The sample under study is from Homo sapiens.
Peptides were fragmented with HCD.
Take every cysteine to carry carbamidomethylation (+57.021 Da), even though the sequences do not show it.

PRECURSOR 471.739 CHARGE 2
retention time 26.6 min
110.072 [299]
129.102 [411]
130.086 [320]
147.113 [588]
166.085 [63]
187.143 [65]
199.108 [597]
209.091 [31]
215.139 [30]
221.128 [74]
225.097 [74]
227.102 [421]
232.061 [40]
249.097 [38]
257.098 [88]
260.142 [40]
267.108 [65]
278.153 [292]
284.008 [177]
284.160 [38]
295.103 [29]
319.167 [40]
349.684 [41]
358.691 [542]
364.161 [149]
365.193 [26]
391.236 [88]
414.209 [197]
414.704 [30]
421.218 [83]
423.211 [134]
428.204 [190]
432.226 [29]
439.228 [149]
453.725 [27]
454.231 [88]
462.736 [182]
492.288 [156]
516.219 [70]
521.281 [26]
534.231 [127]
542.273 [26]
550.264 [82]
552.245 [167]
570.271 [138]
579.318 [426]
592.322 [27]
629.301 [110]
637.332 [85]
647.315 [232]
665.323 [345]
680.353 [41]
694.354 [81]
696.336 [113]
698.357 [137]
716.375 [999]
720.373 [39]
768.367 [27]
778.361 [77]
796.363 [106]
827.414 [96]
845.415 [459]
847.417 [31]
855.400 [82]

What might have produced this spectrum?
{"PEHSTLMK": "99%"}

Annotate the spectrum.
mz,ion
147.113,y1 +K
278.153,y2 +M
391.236,y3 +L
492.288,y4 +T
579.318,y5 +S
716.375,y6 +H
358.691,y6 2+
845.415,y7 +E
423.211,y7 2+
227.102,b2 +PE
364.161,b3 +H
552.245,b5 +ST
665.323,b6 +L
796.363,b7 +M
129.102,y1-H2O
130.086,y1-NH3
260.142,y2-H2O
698.357,y6-H2O
349.684,y6-H2O 2+
827.414,y7-H2O
414.209,y7-H2O 2+
414.704,y7-NH3 2+
209.091,b2-H2O
534.231,b5-H2O
647.315,b6-H2O
778.361,b7-H2O
199.108,a2
637.332,a6
768.367,a7
462.736,parent-H2O 2+
187.143,int(TL-CO)
215.139,int(TL)
225.097,int(HS)
249.097,int(EH-H2O)
267.108,int(EH)
439.228,int(HSTL)
110.072,immonium H

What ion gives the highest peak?
The peak at m/z 716.375 is y6: the last 6 residues (HSTLMK), charge 1+.

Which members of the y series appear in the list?
y1, y2, y3, y4, y5, y6 and y7.

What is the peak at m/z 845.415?
The ion observed at m/z 845.415 is y7. It represents the last 7 residues (EHSTLMK), charge 1+.